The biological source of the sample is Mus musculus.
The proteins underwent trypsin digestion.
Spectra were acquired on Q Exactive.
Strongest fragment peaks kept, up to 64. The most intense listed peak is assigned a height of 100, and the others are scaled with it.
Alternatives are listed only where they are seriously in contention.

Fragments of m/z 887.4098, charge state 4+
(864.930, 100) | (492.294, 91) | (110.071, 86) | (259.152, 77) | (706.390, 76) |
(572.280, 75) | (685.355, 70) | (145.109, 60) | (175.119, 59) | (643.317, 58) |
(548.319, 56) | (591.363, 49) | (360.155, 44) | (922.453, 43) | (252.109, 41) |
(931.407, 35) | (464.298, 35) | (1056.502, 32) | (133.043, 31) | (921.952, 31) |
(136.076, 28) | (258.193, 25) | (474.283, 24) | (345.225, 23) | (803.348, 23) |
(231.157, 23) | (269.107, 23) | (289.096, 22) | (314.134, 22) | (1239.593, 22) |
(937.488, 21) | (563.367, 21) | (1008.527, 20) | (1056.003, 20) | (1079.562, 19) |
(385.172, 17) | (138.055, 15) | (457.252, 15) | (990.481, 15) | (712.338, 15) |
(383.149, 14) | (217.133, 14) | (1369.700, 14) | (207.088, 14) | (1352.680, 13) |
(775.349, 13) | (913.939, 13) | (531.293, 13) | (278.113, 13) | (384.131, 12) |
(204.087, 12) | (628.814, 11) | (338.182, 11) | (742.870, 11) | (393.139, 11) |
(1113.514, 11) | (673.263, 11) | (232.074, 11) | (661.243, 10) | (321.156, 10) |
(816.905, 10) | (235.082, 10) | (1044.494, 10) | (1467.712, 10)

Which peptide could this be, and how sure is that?
1. [iTRAQ4plex]-NPTDAC[Carbamidomethyl]QLNYDMHNPFDIC[Carbamidomethyl]AASYRPIYR - 99%

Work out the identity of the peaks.
110.071 imm H
133.043 imm C(cam)
136.076 imm Y
145.109 tag ion
175.119 y1+
231.157 a1+
232.074 int. AC[Carbamidomethyl]
252.109 int. HN
259.152 b1+
269.107 int. MH
278.113 int. NY
289.096 int. C[Carbamidomethyl]Q
314.134 int. PTD
321.156 y2-NH3+
338.182 y2+
360.155 int. PFD
383.149 int. MHN
384.131 int. DMH
385.172 int. PTDA
393.139 int. NYD
457.252 b3+
531.293 y4-NH3+
548.319 y4+
572.280 b4+
628.814 y10++
643.317 b5+
673.263 int. PTDAC[Carbamidomethyl]Q
685.355 y11++
742.870 y12++
775.349 a6+
803.348 b6+
864.930 y14++
921.952 y15++
922.453 y15++ iso1
931.407 b7+
937.488 y7-NH3+
990.481 y16++
1008.527 y8-NH3+
1044.494 b8+
1056.003 y17++
1056.502 y17++ iso1
1079.562 y9-NH3+
1113.514 y18++
1239.593 y10-NH3+
1352.680 y11-NH3+
1369.700 y11+
1467.712 y12-NH3+

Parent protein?
Coatomer subunit alpha (Copa, Q8CIE6), residues 1151 to 1178.